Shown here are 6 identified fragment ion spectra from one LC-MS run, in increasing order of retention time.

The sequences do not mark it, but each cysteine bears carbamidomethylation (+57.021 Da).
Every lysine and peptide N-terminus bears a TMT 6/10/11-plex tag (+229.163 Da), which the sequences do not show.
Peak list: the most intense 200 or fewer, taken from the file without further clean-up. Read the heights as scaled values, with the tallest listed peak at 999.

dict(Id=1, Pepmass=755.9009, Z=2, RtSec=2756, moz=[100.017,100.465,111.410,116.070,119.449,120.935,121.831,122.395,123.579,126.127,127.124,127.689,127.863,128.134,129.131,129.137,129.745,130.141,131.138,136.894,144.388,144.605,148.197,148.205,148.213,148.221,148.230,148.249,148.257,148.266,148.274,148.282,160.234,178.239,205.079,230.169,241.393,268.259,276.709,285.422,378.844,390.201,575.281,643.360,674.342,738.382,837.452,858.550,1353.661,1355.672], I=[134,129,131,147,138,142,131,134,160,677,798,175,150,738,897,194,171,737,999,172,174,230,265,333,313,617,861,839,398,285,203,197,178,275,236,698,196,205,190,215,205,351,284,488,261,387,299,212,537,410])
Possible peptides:
1. CQGVVCAMK (prob. 0.90)
Assignments: 738.38 = y4+, 837.45 = y5+ +V, 390.20 = b1+ +C, 575.28 = b3+ +QG, 230.17 = intact tag, 126.13 = reporter, 127.12 = reporter, 128.13 = reporter, 129.13 = reporter, 129.14 = reporter, 130.14 = reporter, 131.14 = reporter

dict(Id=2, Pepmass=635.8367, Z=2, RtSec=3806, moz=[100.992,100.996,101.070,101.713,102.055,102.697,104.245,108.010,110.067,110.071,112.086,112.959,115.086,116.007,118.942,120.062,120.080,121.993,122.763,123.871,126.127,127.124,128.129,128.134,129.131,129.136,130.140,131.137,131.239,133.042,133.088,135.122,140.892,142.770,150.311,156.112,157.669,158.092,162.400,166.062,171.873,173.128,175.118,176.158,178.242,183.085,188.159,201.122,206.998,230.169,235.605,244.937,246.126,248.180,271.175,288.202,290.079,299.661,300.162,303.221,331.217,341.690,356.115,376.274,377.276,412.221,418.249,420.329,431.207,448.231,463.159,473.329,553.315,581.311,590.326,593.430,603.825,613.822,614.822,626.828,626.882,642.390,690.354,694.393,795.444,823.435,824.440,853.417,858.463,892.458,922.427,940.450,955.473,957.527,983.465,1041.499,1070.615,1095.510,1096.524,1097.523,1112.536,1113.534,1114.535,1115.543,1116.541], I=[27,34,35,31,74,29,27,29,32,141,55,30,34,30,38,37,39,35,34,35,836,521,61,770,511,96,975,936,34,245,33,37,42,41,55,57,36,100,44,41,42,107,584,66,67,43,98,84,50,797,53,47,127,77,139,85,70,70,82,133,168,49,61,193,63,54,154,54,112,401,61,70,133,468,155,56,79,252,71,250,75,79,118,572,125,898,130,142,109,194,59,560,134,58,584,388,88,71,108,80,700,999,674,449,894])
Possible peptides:
1. TSYLECIR (prob. 0.99)
Assignments: 175.12 = y1+ +R, 288.20 = y2+ +I, 448.23 = y3+ +C, 690.35 = y5+ +LE, 853.42 = y6+ +Y, 940.45 = y7+ +S, 331.22 = b1+ +T, 418.25 = b2+ +S, 581.31 = b3+ +Y, 694.39 = b4+ +L, 823.44 = b5+ +E, 983.47 = b6+ +C, 158.09 = y1-NH3+, 271.18 = y2-NH3+, 431.21 = y3-NH3+, 303.22 = a1+, 553.32 = a3+, 795.44 = a5+, 955.47 = a6+, 626.83 = p-H2O++, 290.08 = internal EC, 102.06 = immonium E, 112.09 = immonium R-NH3, 133.04 = immonium C(cam), 230.17 = intact tag, 126.13 = reporter, 127.12 = reporter, 128.13 = reporter, 128.13 = reporter, 129.13 = reporter, 129.14 = reporter, 130.14 = reporter, 131.14 = reporter, 824.44 = b5+ 13C

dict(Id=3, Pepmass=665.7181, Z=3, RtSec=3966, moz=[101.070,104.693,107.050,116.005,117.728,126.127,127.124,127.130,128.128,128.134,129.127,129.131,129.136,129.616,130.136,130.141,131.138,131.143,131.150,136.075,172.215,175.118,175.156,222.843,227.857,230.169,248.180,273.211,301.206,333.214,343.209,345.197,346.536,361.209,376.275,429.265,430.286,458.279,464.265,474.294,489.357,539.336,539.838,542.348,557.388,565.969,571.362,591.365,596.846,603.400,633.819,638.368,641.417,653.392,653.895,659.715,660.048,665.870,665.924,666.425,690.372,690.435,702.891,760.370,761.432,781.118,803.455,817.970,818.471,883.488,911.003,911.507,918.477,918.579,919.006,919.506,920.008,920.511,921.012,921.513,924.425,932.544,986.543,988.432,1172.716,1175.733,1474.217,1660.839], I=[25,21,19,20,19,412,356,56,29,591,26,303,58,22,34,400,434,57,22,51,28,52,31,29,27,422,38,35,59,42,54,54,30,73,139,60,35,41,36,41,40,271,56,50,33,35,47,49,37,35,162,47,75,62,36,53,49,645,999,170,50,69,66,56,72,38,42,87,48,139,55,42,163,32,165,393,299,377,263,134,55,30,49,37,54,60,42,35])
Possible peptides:
1. MISEIDKEGTGK (prob. 0.99)
Assignments: 376.28 = y1+ +K, 591.37 = y4+ +GTG, 539.34 = y6++ +KE, 596.85 = y7++ +D, 653.39 = y8++ +I, 761.43 = y10++ +SE, 817.97 = y11++ +I, 361.21 = b1+ +M, 474.29 = b2+ +I, 690.37 = b4+ +SE, 803.46 = b5+ +I, 918.48 = b6+ +D, 638.37 = b7++ +K, 702.89 = b8++ +E, 333.21 = a1+, 659.72 = p-H2O+++, 230.17 = intact tag, 126.13 = reporter, 127.12 = reporter, 127.13 = reporter, 128.13 = reporter, 128.13 = reporter, 129.13 = reporter, 129.13 = reporter, 129.14 = reporter, 130.14 = reporter, 130.14 = reporter, 131.14 = reporter, 131.14 = reporter, 131.15 = reporter, 539.84 = y6++ 13C, 653.90 = y8++ 13C, 660.05 = p-H2O+++ 13C, 818.47 = y11++ 13C
Probably mixed in: AQIVSNLK, charge 2, m/z 665.93; its peaks: 429.27 = b2+, 489.36 = y2+, 542.35 = b3+, 603.40 = y3+, 641.42 = b4+, 690.44 = y4+

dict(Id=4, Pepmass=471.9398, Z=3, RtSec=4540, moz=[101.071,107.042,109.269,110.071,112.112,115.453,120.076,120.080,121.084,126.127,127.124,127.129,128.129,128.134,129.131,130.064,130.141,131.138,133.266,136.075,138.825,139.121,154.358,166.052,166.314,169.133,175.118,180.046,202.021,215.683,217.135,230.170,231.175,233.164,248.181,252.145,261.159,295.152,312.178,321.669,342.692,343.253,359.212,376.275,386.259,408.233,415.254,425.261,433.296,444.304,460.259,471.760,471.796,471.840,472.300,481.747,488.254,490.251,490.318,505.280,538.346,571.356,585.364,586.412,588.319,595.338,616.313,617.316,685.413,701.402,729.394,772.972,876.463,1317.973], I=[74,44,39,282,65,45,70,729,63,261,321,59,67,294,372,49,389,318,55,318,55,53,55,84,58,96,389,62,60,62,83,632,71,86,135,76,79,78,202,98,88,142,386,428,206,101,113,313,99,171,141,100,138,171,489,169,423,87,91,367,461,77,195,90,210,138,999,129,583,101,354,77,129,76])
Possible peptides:
1. EEQIFLLHR (prob. 0.99)
Assignments: 175.12 = y1+ +R, 312.18 = y2+ +H, 425.26 = y3+ +L, 538.35 = y4+ +L, 685.41 = y5+ +F, 359.21 = b1+ +E, 488.25 = b2+ +E, 616.31 = b3+ +Q, 729.39 = b4+ +I, 876.46 = b5+ +F, 295.15 = y2-NH3+, 408.23 = y3-NH3+, 261.16 = y4-NH3++, 460.26 = a2+, 588.32 = a3+, 701.40 = a4+, 101.07 = immonium Q, 110.07 = immonium H, 120.08 = immonium F, 230.17 = intact tag, 126.13 = reporter, 127.12 = reporter, 127.13 = reporter, 128.13 = reporter, 128.13 = reporter, 129.13 = reporter, 130.14 = reporter, 131.14 = reporter, 121.08 = immonium F 13C, 231.18 = intact tag 13C, 617.32 = b3+ 13C

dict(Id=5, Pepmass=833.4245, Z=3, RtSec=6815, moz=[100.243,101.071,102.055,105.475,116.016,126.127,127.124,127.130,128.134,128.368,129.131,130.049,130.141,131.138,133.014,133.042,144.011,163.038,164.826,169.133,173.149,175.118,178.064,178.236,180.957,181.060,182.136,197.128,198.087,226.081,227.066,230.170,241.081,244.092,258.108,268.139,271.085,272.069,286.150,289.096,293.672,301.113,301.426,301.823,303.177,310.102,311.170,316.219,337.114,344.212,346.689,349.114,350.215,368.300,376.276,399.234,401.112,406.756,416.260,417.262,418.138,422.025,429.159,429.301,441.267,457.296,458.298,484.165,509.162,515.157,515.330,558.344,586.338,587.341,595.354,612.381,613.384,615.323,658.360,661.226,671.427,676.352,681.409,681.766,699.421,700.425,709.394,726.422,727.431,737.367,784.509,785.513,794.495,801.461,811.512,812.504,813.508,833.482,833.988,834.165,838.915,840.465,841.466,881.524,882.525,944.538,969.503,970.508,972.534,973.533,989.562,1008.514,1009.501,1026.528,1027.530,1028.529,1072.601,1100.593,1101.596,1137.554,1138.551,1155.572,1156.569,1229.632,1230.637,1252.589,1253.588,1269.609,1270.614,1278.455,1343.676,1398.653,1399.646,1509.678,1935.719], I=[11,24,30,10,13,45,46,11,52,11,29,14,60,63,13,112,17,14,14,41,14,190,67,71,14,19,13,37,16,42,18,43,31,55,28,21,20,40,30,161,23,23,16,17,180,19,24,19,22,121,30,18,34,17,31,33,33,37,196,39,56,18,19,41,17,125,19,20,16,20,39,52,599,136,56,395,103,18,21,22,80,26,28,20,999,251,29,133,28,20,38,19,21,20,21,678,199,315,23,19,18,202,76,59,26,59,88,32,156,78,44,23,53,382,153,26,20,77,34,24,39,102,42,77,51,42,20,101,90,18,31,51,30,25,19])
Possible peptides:
1. NIELICQENEGENNPVLQR (prob. 0.99)
Assignments: 175.12 = y1+ +R, 303.18 = y2+ +Q, 416.26 = y3+ +L, 515.33 = y4+ +V, 612.38 = y5+ +P, 726.42 = y6+ +N, 840.47 = y7+ +N, 969.50 = y8+ +E, 1026.53 = y9+ +G, 1155.57 = y10+ +E, 1269.61 = y11+ +N, 1398.65 = y12+ +E, 344.21 = b1+ +N, 457.30 = b2+ +I, 586.34 = b3+ +E, 699.42 = b4+ +L, 812.50 = b5+ +I, 972.53 = b6+ +C, 1100.59 = b7+ +Q, 1229.63 = b8+ +E, 1343.68 = b9+ +N, 286.15 = y2-NH3+, 399.23 = y3-NH3+, 595.35 = y5-NH3+, 709.39 = y6-NH3+, 1008.51 = y9-H2O+, 1009.50 = y9-NH3+, 1137.55 = y10-H2O+, 1138.55 = y10-NH3+, 1252.59 = y11-NH3+, 1509.68 = y13-NH3+, 681.41 = b4-H2O+, 794.50 = b5-H2O+, 316.22 = a1+, 429.30 = a2+, 558.34 = a3+, 671.43 = a4+, 784.51 = a5+, 944.54 = a6+, 1072.60 = a7+, 169.13 = internal PV-CO, 197.13 = internal PV, 226.08 = internal EN-H2O, 244.09 = internal EN, 258.11 = internal QE, 289.10 = internal CQ, 301.11 = internal NEG, 311.17 = internal NPV, 418.14 = internal CQE, 101.07 = immonium Q, 102.06 = immonium E, 133.04 = immonium C(cam), 230.17 = intact tag, 126.13 = reporter, 127.12 = reporter, 127.13 = reporter, 128.13 = reporter, 129.13 = reporter, 130.14 = reporter, 131.14 = reporter, 417.26 = y3+ 13C, 458.30 = b2+ 13C, 587.34 = b3+ 13C, 613.38 = y5+ 13C, 700.43 = b4+ 13C, 727.43 = y6+ 13C, 785.51 = a5+ 13C, 813.51 = b5+ 13C, 841.47 = y7+ 13C, 970.51 = y8+ 13C, 973.53 = b6+ 13C, 1027.53 = y9+ 13C, 1028.53 = y9+ 13C2, 1101.60 = b7+ 13C, 1156.57 = y10+ 13C, 1230.64 = b8+ 13C, 1253.59 = y11-NH3+ 13C, 1270.61 = y11+ 13C, 1399.65 = y12+ 13C

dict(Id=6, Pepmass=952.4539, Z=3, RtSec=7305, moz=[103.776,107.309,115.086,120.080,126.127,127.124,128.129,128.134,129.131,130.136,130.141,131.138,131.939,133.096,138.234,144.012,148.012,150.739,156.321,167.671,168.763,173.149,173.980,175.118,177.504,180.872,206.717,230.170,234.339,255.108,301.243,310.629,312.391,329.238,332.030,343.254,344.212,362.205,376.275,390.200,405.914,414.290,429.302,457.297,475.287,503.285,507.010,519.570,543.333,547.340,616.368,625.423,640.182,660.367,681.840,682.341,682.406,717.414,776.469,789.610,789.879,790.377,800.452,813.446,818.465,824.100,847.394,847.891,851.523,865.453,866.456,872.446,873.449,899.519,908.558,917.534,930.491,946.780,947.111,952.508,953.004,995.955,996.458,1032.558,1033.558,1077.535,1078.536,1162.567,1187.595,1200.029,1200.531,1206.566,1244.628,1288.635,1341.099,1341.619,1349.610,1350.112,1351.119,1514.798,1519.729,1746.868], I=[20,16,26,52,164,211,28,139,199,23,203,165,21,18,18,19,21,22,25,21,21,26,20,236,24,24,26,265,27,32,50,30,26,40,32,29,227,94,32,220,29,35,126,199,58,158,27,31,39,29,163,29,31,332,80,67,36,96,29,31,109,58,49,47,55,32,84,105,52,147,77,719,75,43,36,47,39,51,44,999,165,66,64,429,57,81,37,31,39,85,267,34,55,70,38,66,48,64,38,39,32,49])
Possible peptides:
1. NIPQMSFDDTDREPDQTFSLNR (prob. 0.99)
Assignments: 175.12 = y1+ +R, 865.45 = y7+, 1077.54 = y9+ +PD, 1206.57 = y10+ +E, 681.84 = y11++ +R, 789.88 = y13++ +TD, 847.39 = y14++ +D, 1200.03 = y20++, 344.21 = b1+ +N, 457.30 = b2+ +I, 682.41 = b4+ +PQ, 813.45 = b5+ +M, 1162.57 = b8+ +SFD, 995.96 = b15++, 1341.10 = b21++, 429.30 = a2+, 946.78 = p-NH3+++, 120.08 = immonium F, 230.17 = intact tag, 126.13 = reporter, 127.12 = reporter, 128.13 = reporter, 128.13 = reporter, 129.13 = reporter, 130.14 = reporter, 130.14 = reporter, 131.14 = reporter, 682.34 = y11++ 13C, 790.38 = y13++ 13C, 847.89 = y14++ 13C, 866.46 = y7+ 13C, 947.11 = p-NH3+++ 13C, 996.46 = b15++ 13C, 1078.54 = y9+ 13C

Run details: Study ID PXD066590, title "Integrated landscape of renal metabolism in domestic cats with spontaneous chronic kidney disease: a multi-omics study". Source organism: Felis catus. Experimental condition: material: kidney cortex. Protein cleavage by trypsin. Recorded on Orbitrap Fusion Lumos.